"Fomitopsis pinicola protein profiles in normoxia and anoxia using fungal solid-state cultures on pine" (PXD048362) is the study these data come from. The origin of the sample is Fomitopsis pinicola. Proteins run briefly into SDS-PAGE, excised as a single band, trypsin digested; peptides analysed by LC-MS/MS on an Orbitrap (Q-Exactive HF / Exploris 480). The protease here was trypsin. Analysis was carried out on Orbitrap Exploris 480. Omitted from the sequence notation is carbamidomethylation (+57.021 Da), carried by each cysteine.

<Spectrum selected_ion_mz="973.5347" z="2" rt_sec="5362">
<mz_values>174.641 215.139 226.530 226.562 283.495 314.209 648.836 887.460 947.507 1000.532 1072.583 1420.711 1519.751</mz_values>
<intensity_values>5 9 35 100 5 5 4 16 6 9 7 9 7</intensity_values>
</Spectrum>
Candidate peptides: {"TLVIVDSFALPVQGTETR": "90%"}
Modified residues: none
Error: +1.4 ppm
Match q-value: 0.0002
Order not shown by the fragments: T1-L2, D6-A9, P11-R18
Assignments: 215.139 -> b2, 314.209 -> b3, 887.460 -> y8, 1000.532 -> y9, 1420.711 -> y13, 1519.751 -> y14